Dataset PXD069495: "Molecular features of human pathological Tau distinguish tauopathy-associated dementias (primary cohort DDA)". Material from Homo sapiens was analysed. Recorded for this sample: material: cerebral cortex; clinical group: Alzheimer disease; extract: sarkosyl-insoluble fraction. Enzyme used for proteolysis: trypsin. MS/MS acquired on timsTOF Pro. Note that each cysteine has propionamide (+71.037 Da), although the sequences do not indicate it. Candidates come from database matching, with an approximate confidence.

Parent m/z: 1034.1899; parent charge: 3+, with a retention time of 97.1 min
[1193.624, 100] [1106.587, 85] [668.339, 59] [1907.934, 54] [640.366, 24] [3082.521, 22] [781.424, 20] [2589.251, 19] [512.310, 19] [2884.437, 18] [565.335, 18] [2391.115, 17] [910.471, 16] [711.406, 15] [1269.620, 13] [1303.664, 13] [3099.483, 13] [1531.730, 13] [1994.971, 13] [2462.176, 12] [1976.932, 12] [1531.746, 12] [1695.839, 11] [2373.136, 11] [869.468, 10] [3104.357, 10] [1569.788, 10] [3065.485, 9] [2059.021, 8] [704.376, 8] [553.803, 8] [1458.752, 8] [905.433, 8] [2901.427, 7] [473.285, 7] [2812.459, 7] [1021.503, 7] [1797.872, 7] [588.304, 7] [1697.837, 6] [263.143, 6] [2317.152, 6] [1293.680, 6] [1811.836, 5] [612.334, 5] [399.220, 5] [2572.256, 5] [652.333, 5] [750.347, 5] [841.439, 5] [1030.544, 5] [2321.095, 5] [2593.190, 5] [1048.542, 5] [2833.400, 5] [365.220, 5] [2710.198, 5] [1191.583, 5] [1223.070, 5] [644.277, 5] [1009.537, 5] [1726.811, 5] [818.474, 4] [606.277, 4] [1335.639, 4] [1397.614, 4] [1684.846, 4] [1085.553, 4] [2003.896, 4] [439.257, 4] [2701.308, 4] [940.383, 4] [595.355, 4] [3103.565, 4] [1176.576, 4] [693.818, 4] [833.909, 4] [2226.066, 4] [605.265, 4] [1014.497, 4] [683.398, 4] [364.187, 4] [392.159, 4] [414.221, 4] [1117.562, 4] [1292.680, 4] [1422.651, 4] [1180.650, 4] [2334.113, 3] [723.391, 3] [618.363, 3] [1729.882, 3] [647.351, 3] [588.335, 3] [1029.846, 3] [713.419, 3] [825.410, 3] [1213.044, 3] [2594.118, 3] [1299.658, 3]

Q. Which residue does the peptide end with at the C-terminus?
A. Residue: lysine (K).

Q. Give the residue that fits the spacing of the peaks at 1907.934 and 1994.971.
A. Spacing 87.037 -> serine (S), residue mass 87.032.

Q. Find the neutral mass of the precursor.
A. First m/z − 1.00728, then × 3: 3099.548 Da.

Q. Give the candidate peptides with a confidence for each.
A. VVAELQAGTCFINNYNVSPVELPFGGYK (99%)

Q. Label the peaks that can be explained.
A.
y6: 668.339
y7: 781.424
y8: 910.471
y9: 1009.537
y10: 1106.587
y10(2+): 553.803
y11: 1193.624
y12: 1292.680
y14: 1569.788
y16: 1797.872
y23: 2589.251
b4: 399.220
b5: 512.310
b6: 640.366
b7: 711.406
b9: 869.468
b12: 1303.664
b14: 1531.746
b17: 1907.934
b18: 1994.971
y11-17: 1176.576
y11-18(2+): 588.304
y15-17(2+): 833.909
y21-17: 2373.136
y23-17: 2572.256
y26-18: 2884.437
b18-18: 1976.932
internal NNY: 392.159
internal PVEL: 439.257
y12 M+1: 1293.680

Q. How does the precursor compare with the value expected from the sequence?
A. The calculated value is m/z 1034.1865, and the resulting error is +3.3 ppm.

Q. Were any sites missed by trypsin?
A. Zero.

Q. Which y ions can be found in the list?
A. y6, y7, y8, y9, y10, y11, y12, y14, y16 and y23.

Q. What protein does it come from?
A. 4-trimethylaminobutyraldehyde dehydrogenase (ALDH9A1, P49189), residues 434 to 461.